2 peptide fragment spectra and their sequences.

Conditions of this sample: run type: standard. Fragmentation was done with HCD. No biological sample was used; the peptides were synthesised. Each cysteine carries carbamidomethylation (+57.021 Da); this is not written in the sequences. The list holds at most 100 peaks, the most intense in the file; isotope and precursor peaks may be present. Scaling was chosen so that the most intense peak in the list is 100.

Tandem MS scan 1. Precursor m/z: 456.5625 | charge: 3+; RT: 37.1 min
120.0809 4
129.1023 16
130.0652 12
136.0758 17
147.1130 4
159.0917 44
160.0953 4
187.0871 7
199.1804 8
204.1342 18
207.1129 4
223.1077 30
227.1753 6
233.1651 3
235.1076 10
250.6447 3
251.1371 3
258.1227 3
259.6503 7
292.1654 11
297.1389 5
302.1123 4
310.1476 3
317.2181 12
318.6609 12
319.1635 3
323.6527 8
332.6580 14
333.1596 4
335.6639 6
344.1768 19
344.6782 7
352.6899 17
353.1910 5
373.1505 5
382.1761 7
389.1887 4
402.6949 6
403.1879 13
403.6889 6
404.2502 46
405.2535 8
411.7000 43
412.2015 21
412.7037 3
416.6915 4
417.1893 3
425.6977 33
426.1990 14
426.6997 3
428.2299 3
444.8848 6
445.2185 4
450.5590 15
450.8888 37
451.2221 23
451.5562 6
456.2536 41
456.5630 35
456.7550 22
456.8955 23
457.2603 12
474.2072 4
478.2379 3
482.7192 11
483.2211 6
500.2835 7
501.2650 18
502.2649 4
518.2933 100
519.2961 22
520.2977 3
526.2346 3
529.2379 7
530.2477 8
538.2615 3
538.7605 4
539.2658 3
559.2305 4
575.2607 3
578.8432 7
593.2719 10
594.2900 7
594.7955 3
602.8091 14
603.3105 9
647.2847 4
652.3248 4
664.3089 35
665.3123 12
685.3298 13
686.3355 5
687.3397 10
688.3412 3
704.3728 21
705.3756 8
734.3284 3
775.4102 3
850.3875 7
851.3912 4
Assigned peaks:
| m/z | ion |
|---|---|
| 129.1023 | y1-H2O |
| 136.0758 | imm Y |
| 147.1130 | y1 |
| 159.0917 | imm W |
| 160.0953 | imm W isotope |
| 204.1342 | y2 |
| 250.6447 | y5-H2O++ |
| 251.1371 | y5-NH3++ |
| 258.1227 | internal AW |
| 259.6503 | y5++ |
| 292.1654 | b2 |
| 297.1389 | b4++ |
| 302.1123 | internal WD |
| 317.2181 | y3 |
| 323.6527 | b5-H2O++ |
| 332.6580 | b5++ |
| 333.1596 | b5++ isotope |
| 344.1768 | y6-NH3++ |
| 344.6782 | y6-NH3++ isotope |
| 352.6899 | y6++ |
| 353.1910 | y6++ isotope |
| 373.1505 | internal WDA |
| 404.2502 | y4 |
| 405.2535 | y4 isotope |
| 416.6915 | b6-H2O++ |
| 417.1893 | b6-H2O++ isotope |
| 425.6977 | b6++ |
| 426.1990 | b6++ isotope |
| 426.6997 | b6++ 2nd isotope |
| 450.5590 | precursor-H2O+++ |
| 450.8888 | precursor-NH3+++ |
| 451.2221 | precursor-NH3+++ isotope |
| 451.5562 | precursor-NH3+++ 2nd isotope |
| 456.5630 | precursor+++ |
| 456.8955 | precursor+++ isotope |
| 474.2072 | b7-NH3++ |
| 482.7192 | b7++ |
| 483.2211 | b7++ isotope |
| 500.2835 | y5-H2O |
| 501.2650 | y5-NH3 |
| 502.2649 | y5-NH3 isotope |
| 518.2933 | y5 |
| 519.2961 | y5 isotope |
| 520.2977 | y5 2nd isotope |
| 526.2346 | b8++ |
| 530.2477 | y9-NH3++ |
| 538.7605 | y9++ |
| 539.2658 | y9++ isotope |
| 559.2305 | internal WDAW |
| 575.2607 | b4-H2O |
| 593.2719 | b4 |
| 594.2900 | y10-NH3++ |
| 594.7955 | y10-NH3++ isotope |
| 602.8091 | y10++ |
| 603.3105 | y10++ isotope |
| 647.2847 | b5-NH3 |
| 664.3089 | b5 |
| 665.3123 | b5 isotope |
| 687.3397 | y6-NH3 |
| 688.3412 | y6-NH3 isotope |
| 704.3728 | y6 |
| 705.3756 | y6 isotope |
| 775.4102 | y7 |
| 850.3875 | b6 |
| 851.3912 | b6 isotope |
Best candidate: YKWDAWNSLGK (very high)
Theoretical neutral mass: 1366.6670 Da

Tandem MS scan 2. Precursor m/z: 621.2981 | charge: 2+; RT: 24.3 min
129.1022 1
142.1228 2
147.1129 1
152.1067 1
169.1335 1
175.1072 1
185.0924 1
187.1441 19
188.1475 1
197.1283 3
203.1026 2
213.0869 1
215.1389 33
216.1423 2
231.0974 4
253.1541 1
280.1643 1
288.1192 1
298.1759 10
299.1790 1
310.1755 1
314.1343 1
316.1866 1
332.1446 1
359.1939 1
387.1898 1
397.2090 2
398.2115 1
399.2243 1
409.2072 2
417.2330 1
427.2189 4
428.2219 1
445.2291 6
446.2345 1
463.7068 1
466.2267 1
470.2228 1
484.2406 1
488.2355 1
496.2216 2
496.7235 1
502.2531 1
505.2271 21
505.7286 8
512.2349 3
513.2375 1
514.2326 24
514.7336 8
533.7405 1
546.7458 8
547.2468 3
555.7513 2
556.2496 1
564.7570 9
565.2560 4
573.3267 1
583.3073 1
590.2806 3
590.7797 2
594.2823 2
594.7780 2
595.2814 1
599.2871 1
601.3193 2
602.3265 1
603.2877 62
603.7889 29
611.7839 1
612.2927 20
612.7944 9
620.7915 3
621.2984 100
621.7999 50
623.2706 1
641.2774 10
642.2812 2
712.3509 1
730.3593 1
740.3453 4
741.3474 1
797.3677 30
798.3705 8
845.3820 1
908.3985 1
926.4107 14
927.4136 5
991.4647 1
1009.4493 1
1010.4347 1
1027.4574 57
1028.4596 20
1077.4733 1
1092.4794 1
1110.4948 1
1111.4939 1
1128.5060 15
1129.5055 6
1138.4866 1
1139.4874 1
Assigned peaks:
| m/z | ion |
|---|---|
| 129.1022 | y1-H2O |
| 147.1129 | y1 |
| 175.1072 | internal TT-CO |
| 185.0924 | internal TT-H2O |
| 187.1441 | a2 |
| 188.1475 | a2 isotope |
| 197.1283 | b2-H2O |
| 203.1026 | internal TT |
| 213.0869 | internal TE-H2O |
| 215.1389 | b2 |
| 216.1423 | b2 isotope |
| 231.0974 | internal TE |
| 288.1192 | internal TEG |
| 298.1759 | b3-H2O |
| 299.1790 | b3-H2O isotope |
| 310.1755 | y2 |
| 314.1343 | internal TTE-H2O |
| 316.1866 | b3 |
| 332.1446 | internal TTE |
| 387.1898 | internal TEGV |
| 397.2090 | y3 |
| 398.2115 | y3 isotope |
| 417.2330 | a4 |
| 427.2189 | b4-H2O |
| 428.2219 | b4-H2O isotope |
| 445.2291 | b4 |
| 446.2345 | b4 isotope |
| 463.7068 | y8++ |
| 484.2406 | b5-H2O |
| 502.2531 | b5 |
| 505.2271 | y9-H2O++ |
| 505.7286 | y9-H2O++ isotope |
| 512.2349 | y4 |
| 513.2375 | y4 isotope |
| 514.2326 | y9++ |
| 514.7336 | y9++ isotope |
| 555.7513 | y10-H2O++ |
| 556.2496 | y10-H2O++ isotope |
| 564.7570 | y10++ |
| 565.2560 | y10++ isotope |
| 573.3267 | a6 |
| 583.3073 | b6-H2O |
| 601.3193 | b6 |
| 602.3265 | b6 isotope |
| 612.2927 | precursor-H2O++ |
| 612.7944 | precursor-H2O++ isotope |
| 621.2984 | precursor++ |
| 621.7999 | precursor++ isotope |
| 623.2706 | y5-H2O |
| 641.2774 | y5 |
| 642.2812 | y5 isotope |
| 712.3509 | b7-H2O |
| 730.3593 | b7 |
| 740.3453 | y6 |
| 741.3474 | y6 isotope |
| 797.3677 | y7 |
| 798.3705 | y7 isotope |
| 845.3820 | b8 |
| 908.3985 | y8-H2O |
| 926.4107 | y8 |
| 927.4136 | y8 isotope |
| 1009.4493 | y9-H2O |
| 1010.4347 | y9-NH3 |
| 1027.4574 | y9 |
| 1028.4596 | y9 isotope |
| 1077.4733 | b10-H2O |
| 1110.4948 | y10-H2O |
| 1111.4939 | y10-H2O isotope |
| 1128.5060 | y10 |
| 1129.5055 | y10 isotope |
Best candidate: ITTEGVEDSYK (very high)
Theoretical neutral mass: 1240.5823 Da